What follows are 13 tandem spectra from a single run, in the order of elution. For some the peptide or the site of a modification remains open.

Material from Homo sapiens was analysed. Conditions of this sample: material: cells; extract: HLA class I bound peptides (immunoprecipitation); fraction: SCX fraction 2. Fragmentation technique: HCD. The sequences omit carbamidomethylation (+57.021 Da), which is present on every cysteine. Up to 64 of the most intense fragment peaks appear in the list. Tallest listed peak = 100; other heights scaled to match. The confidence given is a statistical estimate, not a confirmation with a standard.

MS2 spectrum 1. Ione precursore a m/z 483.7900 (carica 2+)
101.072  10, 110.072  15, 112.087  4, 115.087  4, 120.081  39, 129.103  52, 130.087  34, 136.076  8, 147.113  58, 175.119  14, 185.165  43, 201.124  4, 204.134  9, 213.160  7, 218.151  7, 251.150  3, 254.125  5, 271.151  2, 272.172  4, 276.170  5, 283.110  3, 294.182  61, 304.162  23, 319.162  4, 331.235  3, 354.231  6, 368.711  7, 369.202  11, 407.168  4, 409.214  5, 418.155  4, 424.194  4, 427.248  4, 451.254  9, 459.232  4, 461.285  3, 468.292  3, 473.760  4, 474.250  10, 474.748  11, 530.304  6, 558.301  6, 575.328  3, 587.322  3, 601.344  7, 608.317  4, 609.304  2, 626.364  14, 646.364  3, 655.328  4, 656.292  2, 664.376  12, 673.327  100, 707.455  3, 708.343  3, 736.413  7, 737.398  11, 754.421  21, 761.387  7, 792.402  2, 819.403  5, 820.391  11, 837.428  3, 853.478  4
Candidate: LVQSAHLAK
P(correct): 0.99
Backbone bonds with an ion: 7 of 8
Species: Homo sapiens
Measured neutral mass: 965.565 Da
Assigned peaks: y1 at 147.113; y2 at 218.151; y3 at 331.235; y4 at 468.292; y6 at 626.364; y7 at 754.421; y8++ at 427.248; b2 at 213.160; y1-H2O at 129.103; y1-NH3 at 130.087; y2-NH3 at 201.124; y7-H2O at 736.413; y7-NH3 at 737.398; y7-H2O++ at 368.711; y7-NH3++ at 369.202; a2 at 185.165; int QSAH at 424.194; imm. Q at 101.072; imm. H at 110.072

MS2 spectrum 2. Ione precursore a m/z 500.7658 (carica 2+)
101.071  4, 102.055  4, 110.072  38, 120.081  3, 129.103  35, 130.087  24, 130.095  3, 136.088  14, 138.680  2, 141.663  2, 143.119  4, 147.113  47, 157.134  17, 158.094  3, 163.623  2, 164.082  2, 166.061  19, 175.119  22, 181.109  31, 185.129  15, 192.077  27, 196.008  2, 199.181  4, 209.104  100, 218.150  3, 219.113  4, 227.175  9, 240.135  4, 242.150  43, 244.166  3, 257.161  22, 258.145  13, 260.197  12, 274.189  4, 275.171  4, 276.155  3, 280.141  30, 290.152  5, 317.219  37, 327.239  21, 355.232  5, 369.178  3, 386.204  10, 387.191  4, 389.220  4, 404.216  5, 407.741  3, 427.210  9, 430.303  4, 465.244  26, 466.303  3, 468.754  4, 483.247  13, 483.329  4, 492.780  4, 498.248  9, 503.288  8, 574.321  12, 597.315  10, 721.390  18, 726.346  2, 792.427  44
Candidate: AHAFAVQ[Deamidated]QK
P(correct): 0.95
Backbone bonds with an ion: 8 of 8
Species: Homo sapiens
Measured neutral mass: 999.517 Da
Assigned peaks: y1 at 147.113; y2 at 275.171; y3 at 404.216; y4 at 503.288; y5 at 574.321; y6 at 721.390; y7 at 792.427; y8++ at 465.244; b2 at 209.104; b3 at 280.141; b4 at 427.210; b5 at 498.248; b6 at 597.315; y1-H2O at 129.103; y1-NH3 at 130.087; y2-H2O at 257.161; y2-NH3 at 258.145; y3-H2O at 386.204; y3-NH3 at 387.191; a2 at 181.109; int AF at 219.113; int AFA at 290.152; int AFAV at 389.220; imm. Q at 101.071; imm. H at 110.072; imm. F at 120.081

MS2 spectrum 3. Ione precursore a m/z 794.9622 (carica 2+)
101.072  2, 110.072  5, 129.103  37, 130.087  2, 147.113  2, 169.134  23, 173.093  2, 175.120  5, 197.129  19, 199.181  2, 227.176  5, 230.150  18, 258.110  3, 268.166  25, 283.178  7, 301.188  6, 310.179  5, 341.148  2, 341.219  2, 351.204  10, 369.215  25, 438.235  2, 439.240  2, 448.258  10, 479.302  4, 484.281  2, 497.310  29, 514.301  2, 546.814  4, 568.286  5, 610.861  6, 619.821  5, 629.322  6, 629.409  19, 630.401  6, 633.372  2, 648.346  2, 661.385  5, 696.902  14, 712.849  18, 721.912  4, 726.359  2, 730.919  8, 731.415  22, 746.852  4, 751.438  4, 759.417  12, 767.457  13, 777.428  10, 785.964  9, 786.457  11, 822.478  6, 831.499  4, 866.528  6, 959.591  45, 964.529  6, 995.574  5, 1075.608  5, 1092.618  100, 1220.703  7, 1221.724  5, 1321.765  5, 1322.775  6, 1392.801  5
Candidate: PVATKPEVPRPQAAK
P(correct): 0.99
Backbone bonds with an ion: 9 of 14
Species: Homo sapiens
Measured neutral mass: 1587.910 Da
Assigned peaks: y1 at 147.113; y5 at 514.301; y7 at 767.457; y8 at 866.528; y9 at 995.574; y10 at 1092.618; y10++ at 546.814; y11++ at 610.861; y12 at 1321.765; y12++ at 661.385; y13 at 1392.801; y13++ at 696.902; b2 at 197.129; b3 at 268.166; b4 at 369.215; b5 at 497.310; b8 at 822.478; b14++ at 721.912; y1-H2O at 129.103; y1-NH3 at 130.087; b4-H2O at 351.204; b5-H2O at 479.302; a2 at 169.134; a4 at 341.219; p-H2O++ at 785.964; p-NH3++ at 786.457; int AT at 173.093; int TK at 230.150; int ATK-H2O at 283.178; int ATK at 301.188; imm. Q at 101.072; y12 M+1 at 1322.775

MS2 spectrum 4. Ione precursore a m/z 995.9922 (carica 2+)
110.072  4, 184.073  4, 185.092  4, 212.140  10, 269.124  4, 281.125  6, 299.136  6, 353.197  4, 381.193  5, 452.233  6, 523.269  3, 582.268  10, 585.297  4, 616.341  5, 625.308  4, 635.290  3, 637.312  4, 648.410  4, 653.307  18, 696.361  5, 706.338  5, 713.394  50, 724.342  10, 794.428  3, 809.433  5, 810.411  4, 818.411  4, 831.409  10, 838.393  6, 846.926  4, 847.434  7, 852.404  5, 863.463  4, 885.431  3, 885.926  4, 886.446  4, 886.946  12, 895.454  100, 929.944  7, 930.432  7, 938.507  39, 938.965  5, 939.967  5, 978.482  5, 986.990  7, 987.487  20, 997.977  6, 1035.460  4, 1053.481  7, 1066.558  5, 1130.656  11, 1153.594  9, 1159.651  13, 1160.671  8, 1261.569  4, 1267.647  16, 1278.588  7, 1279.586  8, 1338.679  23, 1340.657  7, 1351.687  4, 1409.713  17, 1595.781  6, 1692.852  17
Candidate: GGSPPWAANSQPQPPRESK
P(correct): 0.99
Backbone bonds with an ion: 12 of 18
Species: Homo sapiens
Measured neutral mass: 1989.970 Da
Assigned peaks: y5 at 616.341; y6 at 713.394; y8 at 938.507; y9 at 1066.558; y10 at 1153.594; y11 at 1267.647; y12 at 1338.679; y13 at 1409.713; y14 at 1595.781; y15 at 1692.852; y15++ at 846.926; y16++ at 895.454; y17++ at 938.965; b4 at 299.136; b6 at 582.268; b7 at 653.307; b8 at 724.342; b9 at 838.393; b11 at 1053.481; b13 at 1278.588; y6-NH3 at 696.361; y16-H2O++ at 886.446; y16-NH3++ at 886.946; b3-H2O at 184.073; b4-H2O at 281.125; b7-H2O at 635.290; b8-H2O at 706.338; b11-H2O at 1035.460; b13-NH3 at 1261.569; a7 at 625.308; p-H2O++ at 986.990; p-NH3++ at 987.487; int SP at 185.092; int PPW at 381.193; int PPWA at 452.233; int PPWAA at 523.269; int PPWAAN at 637.312; y15++ M+1 at 847.434; b13 M+1 at 1279.586

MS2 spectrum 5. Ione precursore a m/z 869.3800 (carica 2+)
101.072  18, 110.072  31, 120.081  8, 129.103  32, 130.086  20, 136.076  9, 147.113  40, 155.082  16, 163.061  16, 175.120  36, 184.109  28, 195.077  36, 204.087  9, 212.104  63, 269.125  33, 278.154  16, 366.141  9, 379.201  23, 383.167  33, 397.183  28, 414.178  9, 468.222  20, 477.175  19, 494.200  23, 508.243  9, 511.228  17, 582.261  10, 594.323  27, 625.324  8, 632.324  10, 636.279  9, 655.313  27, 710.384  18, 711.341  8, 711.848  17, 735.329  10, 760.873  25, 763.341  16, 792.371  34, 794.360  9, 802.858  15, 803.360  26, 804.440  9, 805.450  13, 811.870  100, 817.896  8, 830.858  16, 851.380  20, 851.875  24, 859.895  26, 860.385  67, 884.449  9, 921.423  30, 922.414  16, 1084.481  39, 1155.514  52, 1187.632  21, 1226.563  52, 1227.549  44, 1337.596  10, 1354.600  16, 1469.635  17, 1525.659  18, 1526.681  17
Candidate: NPGNQAAYEHFETMK selected as M+1
P(correct): 0.90
Backbone bonds with an ion: 14 of 14
Species: Homo sapiens
Measured neutral mass: 1736.745 Da (M+1 peak)
Assigned peaks: y1 at 147.113; y2 at 278.154; y3 at 379.201; y4 at 508.243; y5 at 655.313; y6 at 792.371; y7 at 921.423; y8 at 1084.481; y9 at 1155.514; y10 at 1226.563; y11 at 1354.600; y13 at 1525.659; y13++ at 763.341; y14++ at 811.870; b2 at 212.104; b3 at 269.125; b4 at 383.167; b5 at 511.228; b6 at 582.261; y1-H2O at 129.103; y1-NH3 at 130.086; y11-NH3 at 1337.596; y14-H2O++ at 802.858; y14-NH3++ at 803.360; b2-NH3 at 195.077; b4-NH3 at 366.141; b5-NH3 at 494.200; b7-NH3 at 636.279; a2 at 184.109; p-H2O++ at 859.895; p-NH3++ at 860.385; int PG at 155.082; int PGNQ at 397.183; int EHF at 414.178; int PGNQA at 468.222; imm. Q at 101.072; imm. H at 110.072; imm. F at 120.081; imm. Y at 136.076

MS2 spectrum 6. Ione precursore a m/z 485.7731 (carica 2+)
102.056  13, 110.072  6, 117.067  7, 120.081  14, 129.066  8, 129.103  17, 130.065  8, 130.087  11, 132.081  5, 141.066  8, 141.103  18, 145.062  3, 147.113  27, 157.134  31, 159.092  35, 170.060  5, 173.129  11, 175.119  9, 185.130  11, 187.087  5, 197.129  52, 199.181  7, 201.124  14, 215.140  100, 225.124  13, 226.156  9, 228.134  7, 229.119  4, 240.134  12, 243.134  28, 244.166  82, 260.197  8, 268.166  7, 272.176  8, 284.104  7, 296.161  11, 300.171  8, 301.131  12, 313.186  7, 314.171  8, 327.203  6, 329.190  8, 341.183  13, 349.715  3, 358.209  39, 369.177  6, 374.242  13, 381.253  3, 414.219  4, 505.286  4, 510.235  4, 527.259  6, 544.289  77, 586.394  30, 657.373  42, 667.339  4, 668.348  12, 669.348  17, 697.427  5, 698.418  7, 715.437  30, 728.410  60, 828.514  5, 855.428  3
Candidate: Q[Deamidated]LALWNPK
P(correct): 0.99
Backbone bonds with an ion: 6 of 7
Species: Homo sapiens
Measured neutral mass: 969.532 Da
Assigned peaks: y1 at 147.113; y2 at 244.166; y3 at 358.209; y4 at 544.289; y5 at 657.373; y5++ at 329.190; y6 at 728.410; b2 at 243.134; b3 at 314.171; y1-H2O at 129.103; y1-NH3 at 130.087; y2-H2O at 226.156; y3-NH3 at 341.183; y4-NH3 at 527.259; b2-H2O at 225.124; b3-H2O at 296.161; a1 at 102.056; a2 at 215.140; int LA-CO at 157.134; int LA at 185.130; int LW-CO at 272.176; int LW at 300.171; int WN at 301.131; imm. W at 159.092

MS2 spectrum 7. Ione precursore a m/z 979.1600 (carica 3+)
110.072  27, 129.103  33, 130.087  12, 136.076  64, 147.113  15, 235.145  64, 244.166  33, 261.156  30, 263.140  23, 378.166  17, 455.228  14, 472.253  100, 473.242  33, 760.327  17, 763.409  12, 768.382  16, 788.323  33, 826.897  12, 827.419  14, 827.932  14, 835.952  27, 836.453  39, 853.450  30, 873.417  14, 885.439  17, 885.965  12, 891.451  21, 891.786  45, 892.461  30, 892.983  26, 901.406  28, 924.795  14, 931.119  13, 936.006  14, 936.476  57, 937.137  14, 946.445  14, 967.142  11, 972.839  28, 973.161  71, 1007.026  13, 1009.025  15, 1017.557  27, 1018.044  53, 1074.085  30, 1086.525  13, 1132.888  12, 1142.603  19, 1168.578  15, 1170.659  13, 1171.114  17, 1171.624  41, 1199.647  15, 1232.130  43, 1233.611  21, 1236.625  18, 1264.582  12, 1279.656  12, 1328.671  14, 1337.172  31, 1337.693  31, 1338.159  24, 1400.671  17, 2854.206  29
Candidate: YVDSEGHLYTVPIREQGN[Deamidated]IYKPNNK
P(correct): 0.50
Runners-up: YVDSEGHLYTVPIREQ[Deamidated]GNIYKPNNK 0.40; YVDSEGHLYTVPIREQGNIYKPNNK selected as M+1 0.05
Species: Homo sapiens
Measured neutral mass: 2934.458 Da
Assigned peaks, taking the likeliest candidate: y1 at 147.113; y2 at 261.156; y4 at 472.253; y6 at 763.409; y14++ at 836.453; y17++ at 1018.044; y20++ at 1171.624; y22++ at 1279.656; y23++ at 1337.172; y23+++ at 891.786; b2 at 263.140; b3 at 378.166; b7 at 788.323; b8 at 901.406; b11 at 1264.582; b20++ at 1168.578; b23++ at 1338.159; y1-H2O at 129.103; y1-NH3 at 130.087; y4-NH3 at 455.228; y14-NH3++ at 827.932; y17-H2O++ at 1009.025; y23-NH3++ at 1328.671; a2 at 235.145; a7 at 760.327; a8 at 873.417; p-H2O+++ at 973.161; imm. H at 110.072; imm. Y at 136.076

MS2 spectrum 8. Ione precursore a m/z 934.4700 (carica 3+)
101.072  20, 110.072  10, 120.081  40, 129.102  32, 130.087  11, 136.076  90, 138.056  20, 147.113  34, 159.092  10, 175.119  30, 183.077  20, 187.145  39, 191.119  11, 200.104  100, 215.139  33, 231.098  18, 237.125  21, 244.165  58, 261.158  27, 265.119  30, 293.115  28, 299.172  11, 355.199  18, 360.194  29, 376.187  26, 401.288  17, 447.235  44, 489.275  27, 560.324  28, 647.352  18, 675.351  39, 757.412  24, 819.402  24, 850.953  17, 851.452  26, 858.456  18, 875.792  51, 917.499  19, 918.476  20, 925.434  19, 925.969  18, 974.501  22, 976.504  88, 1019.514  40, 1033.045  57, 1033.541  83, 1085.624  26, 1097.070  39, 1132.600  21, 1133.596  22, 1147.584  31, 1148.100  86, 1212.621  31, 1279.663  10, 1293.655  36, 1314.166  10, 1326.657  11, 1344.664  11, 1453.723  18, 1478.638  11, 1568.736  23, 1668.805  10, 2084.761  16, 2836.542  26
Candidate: ITYETQISPRPQPESVSCILQEPK selected as M+1
P(correct): 0.70
Runners-up: ITYETQ[Deamidated]ISPRPQPESVSCILQEPK 0.20
The extra dalton could be deamidation or an isotope peak.
Species: Homo sapiens
Measured neutral mass: 2800.388 Da (M+1 peak)
Assigned peaks, taking the likeliest candidate: y1 at 147.113; y2 at 244.165; y8 at 974.501; y17++ at 976.504; y18++ at 1033.045; y19++ at 1097.070; y20++ at 1147.584; y22++ at 1293.655; b2 at 215.139; b9 at 1033.541; y1-H2O at 129.102; y1-NH3 at 130.087; y3-H2O at 355.199; y5-NH3++ at 299.172; b3-H2O at 360.194; a2 at 187.145; imm. Q at 101.072; imm. Y at 136.076

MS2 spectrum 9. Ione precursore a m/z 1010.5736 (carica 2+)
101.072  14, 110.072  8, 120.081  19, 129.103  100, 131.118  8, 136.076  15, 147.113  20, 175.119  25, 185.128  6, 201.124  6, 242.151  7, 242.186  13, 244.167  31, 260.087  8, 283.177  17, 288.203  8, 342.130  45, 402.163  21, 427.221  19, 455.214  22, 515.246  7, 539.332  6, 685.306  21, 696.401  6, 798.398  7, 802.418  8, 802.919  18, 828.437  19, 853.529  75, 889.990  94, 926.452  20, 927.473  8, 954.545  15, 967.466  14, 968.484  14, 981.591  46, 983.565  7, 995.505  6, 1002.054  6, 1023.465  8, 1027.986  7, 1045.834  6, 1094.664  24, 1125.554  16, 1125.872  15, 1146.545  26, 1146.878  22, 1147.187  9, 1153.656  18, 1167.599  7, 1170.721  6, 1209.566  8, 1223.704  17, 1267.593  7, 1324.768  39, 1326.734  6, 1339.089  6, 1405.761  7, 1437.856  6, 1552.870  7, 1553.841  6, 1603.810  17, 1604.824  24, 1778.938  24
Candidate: LKPEDITQ[Deamidated]IQPQQLVLR
P(correct): 0.99
Backbone bonds with an ion: 10 of 16
Species: Homo sapiens
Measured neutral mass: 2019.133 Da
Assigned peaks: y1 at 175.119; y2 at 288.203; y7 at 853.529; y8 at 981.591; y9 at 1094.664; y10 at 1223.704; y11 at 1324.768; y12 at 1437.856; y13 at 1552.870; y15 at 1778.938; y15++ at 889.990; b2 at 242.186; b6 at 696.401; y9-NH3++ at 539.332; p-NH3++ at 1002.054; int PED at 342.130; int PEDI at 455.214; int PEDITQ[Deamidated] at 685.306; imm. Q at 101.072

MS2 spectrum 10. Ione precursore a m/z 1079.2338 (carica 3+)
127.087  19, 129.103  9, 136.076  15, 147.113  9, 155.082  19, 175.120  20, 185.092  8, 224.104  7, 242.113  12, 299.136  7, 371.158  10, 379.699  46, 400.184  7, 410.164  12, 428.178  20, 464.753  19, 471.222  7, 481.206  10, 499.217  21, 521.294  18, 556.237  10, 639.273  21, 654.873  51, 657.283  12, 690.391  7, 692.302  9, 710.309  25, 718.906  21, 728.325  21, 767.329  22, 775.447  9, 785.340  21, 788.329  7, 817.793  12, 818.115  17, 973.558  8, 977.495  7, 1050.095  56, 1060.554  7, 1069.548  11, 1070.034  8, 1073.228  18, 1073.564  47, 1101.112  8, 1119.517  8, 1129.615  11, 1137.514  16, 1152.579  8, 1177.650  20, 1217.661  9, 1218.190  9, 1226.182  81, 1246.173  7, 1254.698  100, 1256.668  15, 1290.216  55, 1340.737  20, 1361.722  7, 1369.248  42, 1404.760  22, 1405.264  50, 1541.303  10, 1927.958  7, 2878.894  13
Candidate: GPSGEAGTAGPPGTPGPQGLLGAPGILGLPGSRGER
P(correct): 0.98
Backbone bonds with an ion: 19 of 35
Species: Homo sapiens
Measured neutral mass: 3234.680 Da
Assigned peaks: y1 at 175.120; y7++ at 379.699; y9++ at 464.753; y10++ at 521.294; y13++ at 654.873; y14++ at 690.391; y15++ at 718.906; y16++ at 775.447; y22++ at 1050.095; y25++ at 1177.650; y26++ at 1226.182; y27++ at 1254.698; y28++ at 1290.216; y29++ at 1340.737; y30++ at 1369.248; y31++ at 1404.760; y34++ at 1541.303; b2 at 155.082; b3 at 242.113; b4 at 299.136; b5 at 428.178; b6 at 499.217; b7 at 556.237; b8 at 657.283; b9 at 728.325; b10 at 785.340; b14 at 1137.514; b23 at 1927.958; y26-NH3++ at 1217.661; y27-NH3++ at 1246.173; b3-H2O at 224.104; b5-H2O at 410.164; b6-H2O at 481.206; b8-H2O at 639.273; b9-H2O at 710.309; b10-H2O at 767.329; b14-H2O at 1119.517; a2 at 127.087; a5 at 400.184; a6 at 471.222; p-H2O+++ at 1073.228; p-NH3+++ at 1073.564; int PS at 185.092; int PSGE at 371.158; y31++ M+1 at 1405.264

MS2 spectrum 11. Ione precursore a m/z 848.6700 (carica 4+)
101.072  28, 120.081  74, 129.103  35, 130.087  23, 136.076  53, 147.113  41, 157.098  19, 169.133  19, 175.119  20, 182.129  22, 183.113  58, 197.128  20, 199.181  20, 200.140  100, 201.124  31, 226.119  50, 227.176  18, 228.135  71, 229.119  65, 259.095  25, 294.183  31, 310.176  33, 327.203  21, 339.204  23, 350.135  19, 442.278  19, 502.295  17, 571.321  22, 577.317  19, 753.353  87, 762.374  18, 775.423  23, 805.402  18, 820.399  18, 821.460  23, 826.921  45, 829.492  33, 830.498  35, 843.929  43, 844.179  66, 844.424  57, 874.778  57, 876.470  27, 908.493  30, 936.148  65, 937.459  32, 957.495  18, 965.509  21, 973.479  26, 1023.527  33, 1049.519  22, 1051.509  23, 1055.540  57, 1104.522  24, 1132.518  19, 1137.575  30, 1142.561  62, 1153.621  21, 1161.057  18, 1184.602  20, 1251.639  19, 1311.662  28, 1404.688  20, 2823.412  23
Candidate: QVVEEPSPQLPADRFSPEFVDFTAQCLRK selected as M+1
P(correct): 0.60
Runners-up: Q[Deamidated]VVEEPSPQLPADRFSPEFVDFTAQCLRK 0.20; QVVEEPSPQ[Deamidated]LPADRFSPEFVDFTAQCLRK 0.05
Species: Homo sapiens
Measured neutral mass: 3390.651 Da (M+1 peak)
Assigned peaks, taking the likeliest candidate: y1 at 147.113; y6 at 775.423; y7 at 876.470; y8 at 1023.527; y19++ at 1142.561; y22++ at 1311.662; y22+++ at 874.778; y24+++ at 936.148; b2 at 228.135; b3 at 327.203; y1-H2O at 129.103; y1-NH3 at 130.087; y17-H2O++ at 1049.519; b3-NH3 at 310.176; a1 at 101.072; a2 at 200.140; p-H2O++++ at 843.929; p-NH3++++ at 844.179; int PQL at 339.204; imm. F at 120.081; p-NH3++++ M+1 at 844.424

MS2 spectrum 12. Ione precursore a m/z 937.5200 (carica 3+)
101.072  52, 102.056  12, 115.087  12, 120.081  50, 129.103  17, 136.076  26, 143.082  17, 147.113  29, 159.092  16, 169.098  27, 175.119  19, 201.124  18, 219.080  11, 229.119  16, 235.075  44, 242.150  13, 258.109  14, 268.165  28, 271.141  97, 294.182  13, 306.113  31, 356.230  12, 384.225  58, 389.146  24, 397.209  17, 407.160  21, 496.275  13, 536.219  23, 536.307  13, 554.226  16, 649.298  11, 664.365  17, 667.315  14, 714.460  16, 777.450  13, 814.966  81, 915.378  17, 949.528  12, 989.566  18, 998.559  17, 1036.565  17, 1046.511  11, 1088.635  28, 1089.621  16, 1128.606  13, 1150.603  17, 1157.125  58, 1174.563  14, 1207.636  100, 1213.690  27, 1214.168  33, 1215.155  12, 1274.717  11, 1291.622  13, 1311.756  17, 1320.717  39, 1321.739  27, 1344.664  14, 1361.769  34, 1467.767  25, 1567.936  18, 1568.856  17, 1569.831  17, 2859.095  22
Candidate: AAQLIGTCSQNVAAIQEQVLGLGALRK selected as M+1
P(correct): 0.90
Backbone bonds with an ion: 7 of 26
Species: Homo sapiens
Measured neutral mass: 2809.538 Da (M+1 peak)
Assigned peaks: y1 at 147.113; y7 at 714.460; y21++ at 1128.606; y22++ at 1157.125; b2 at 143.082; b3 at 271.141; b4 at 384.225; y1-H2O at 129.103; y19-NH3++ at 989.566; a2 at 115.087; a4 at 356.230; int VAA at 242.150; imm. Q at 101.072; imm. E at 102.056

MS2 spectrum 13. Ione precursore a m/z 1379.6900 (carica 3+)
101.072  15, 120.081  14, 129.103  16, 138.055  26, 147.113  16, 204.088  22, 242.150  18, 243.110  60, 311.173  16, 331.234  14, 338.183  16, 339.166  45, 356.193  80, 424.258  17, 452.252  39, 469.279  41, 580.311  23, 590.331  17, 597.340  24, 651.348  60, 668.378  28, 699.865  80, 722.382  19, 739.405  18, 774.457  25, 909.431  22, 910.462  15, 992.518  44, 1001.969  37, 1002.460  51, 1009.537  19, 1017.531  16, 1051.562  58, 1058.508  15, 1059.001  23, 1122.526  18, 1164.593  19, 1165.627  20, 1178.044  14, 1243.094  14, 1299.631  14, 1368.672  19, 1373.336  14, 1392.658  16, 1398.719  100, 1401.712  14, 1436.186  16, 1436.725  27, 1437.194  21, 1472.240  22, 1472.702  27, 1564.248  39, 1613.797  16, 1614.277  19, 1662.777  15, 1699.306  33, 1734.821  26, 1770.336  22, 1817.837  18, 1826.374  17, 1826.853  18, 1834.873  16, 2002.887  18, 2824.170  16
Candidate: QNLLQAAGNVGQASGELLQQIGESDTDPHFQDALMQLAK selected as M+1
P(correct): 0.90
Backbone bonds with an ion: 23 of 38
Species: Homo sapiens
Measured neutral mass: 4136.048 Da (M+1 peak)
Assigned peaks: y1 at 147.113; y3 at 331.234; y5 at 590.331; y7 at 774.457; y9 at 1017.531; y10 at 1164.593; y11++ at 651.348; y12 at 1398.719; y12++ at 699.865; y18 at 2002.887; y18++ at 1001.969; y19++ at 1058.508; y20++ at 1122.526; y22++ at 1243.094; y23++ at 1299.631; y25++ at 1392.658; y26++ at 1436.186; y29++ at 1564.248; y30++ at 1613.797; y32++ at 1699.306; y33++ at 1734.821; y34++ at 1770.336; b2 at 243.110; b3 at 356.193; b4 at 469.279; b5 at 597.340; b6 at 668.378; b7 at 739.405; b9 at 910.462; b10 at 1009.537; y1-H2O at 129.103; y21-NH3++ at 1178.044; b3-H2O at 338.183; b3-NH3 at 339.166; b4-NH3 at 452.252; b5-NH3 at 580.311; b7-NH3 at 722.382; b10-NH3 at 992.518; a1 at 101.072; p-H2O+++ at 1373.336; int LQ at 242.150; imm. F at 120.081; y19++ M+1 at 1059.001